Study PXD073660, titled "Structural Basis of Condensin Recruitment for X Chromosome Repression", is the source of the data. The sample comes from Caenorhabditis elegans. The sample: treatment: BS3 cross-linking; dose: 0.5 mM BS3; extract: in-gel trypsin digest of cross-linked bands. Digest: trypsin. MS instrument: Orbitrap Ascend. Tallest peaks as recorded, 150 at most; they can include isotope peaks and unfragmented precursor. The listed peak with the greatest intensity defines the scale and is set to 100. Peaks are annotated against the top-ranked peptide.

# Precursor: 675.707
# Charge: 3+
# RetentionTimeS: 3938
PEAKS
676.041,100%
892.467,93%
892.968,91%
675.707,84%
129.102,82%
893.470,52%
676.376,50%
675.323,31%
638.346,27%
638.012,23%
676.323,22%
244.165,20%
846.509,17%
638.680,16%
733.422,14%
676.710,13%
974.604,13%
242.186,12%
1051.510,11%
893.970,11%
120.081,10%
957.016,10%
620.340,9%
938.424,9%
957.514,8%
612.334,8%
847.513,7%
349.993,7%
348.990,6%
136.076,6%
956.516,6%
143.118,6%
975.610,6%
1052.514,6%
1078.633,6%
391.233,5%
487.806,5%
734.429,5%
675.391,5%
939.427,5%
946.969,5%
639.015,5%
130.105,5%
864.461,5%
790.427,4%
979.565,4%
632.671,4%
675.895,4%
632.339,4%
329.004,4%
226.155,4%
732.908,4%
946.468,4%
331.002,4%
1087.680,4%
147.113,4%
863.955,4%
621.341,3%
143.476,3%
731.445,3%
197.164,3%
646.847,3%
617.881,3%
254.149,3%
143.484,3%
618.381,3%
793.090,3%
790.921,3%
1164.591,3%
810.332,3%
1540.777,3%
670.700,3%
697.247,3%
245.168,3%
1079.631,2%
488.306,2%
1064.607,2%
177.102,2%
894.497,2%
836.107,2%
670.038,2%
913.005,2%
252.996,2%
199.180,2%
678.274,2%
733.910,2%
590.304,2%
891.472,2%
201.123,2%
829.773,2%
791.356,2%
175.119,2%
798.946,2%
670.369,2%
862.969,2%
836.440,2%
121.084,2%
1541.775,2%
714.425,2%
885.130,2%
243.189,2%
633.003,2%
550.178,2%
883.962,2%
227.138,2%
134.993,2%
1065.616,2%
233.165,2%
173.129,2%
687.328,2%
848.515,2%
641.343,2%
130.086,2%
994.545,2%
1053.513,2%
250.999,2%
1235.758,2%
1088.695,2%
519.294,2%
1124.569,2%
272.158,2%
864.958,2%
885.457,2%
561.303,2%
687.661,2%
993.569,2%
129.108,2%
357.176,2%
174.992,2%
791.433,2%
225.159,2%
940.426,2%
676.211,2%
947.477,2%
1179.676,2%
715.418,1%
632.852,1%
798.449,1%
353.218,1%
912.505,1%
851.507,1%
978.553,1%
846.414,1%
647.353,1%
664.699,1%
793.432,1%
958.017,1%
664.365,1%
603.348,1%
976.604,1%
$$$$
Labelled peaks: 147.113 y1 +K, 244.165 y2 +P, 391.233 y3 +F, 519.294 y4 +Q, 620.340 y5 +T, 733.422 y6 +L, 846.509 y7 +L, 974.604 y8 +K, 487.806 y8++, 1087.680 y9 +I, 617.881 y10++ +F, 732.908 y12++ +DD, 790.427 y13++ +D, 863.955 y14++ +F, 892.467 y15++ +G, 956.516 y16++ +K, 638.012 y16+++, 242.186 b2 +IK, 561.303 b5 +GFD, 791.356 b7 +DD, 938.424 b8 +F, 1051.510 b9 +I, 590.304 b10++ +K, 646.847 b11++ +L, 891.472 b15++, 129.102 y1-H2O, 130.086 y1-NH3, 226.155 y2-H2O, 227.138 y2-NH3, 715.418 y6-H2O, 225.159 b2-NH3, 675.707 parent+++, 120.081 F immonium, 121.084 F immonium M+1, 130.105 y1-H2O M+1, 243.189 b2 M+1, 245.168 y2 M+1, 488.306 y8++ M+1, 618.381 y10++ M+1, 621.341 y5 M+1, 638.346 y16+++ M+1, 638.680 y16+++ M+2, 639.015 y16+++ M+3, 647.353 b11++ M+1, 676.041 parent+++ M+1, 676.376 parent+++ M+2, 676.710 parent+++ M+3, 734.429 y6 M+1, 847.513 y7 M+1, 848.515 y7 M+2, 864.461 y14++ M+1, 864.958 y14++ M+2, 892.968 y15++ M+1, 893.470 y15++ M+2, 893.970 y15++ M+3, 939.427 b8 M+1, 940.426 b8 M+2, 957.016 y16++ M+1, 957.514 y16++ M+2, 958.017 y16++ M+3, 975.610 y8 M+1, 1052.514 b9 M+1, 1053.513 b9 M+2
First choice: IKGFDDDFIKLLTQFPK
Estimated probability: 0.99
Calculated monoisotopic mass: 2024.0983 Da; Matched intensity: 77%; Bond coverage: 15 of 16; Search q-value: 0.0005; Taxon: Caenorhabditis elegans; Observed mass: 2024.099 Da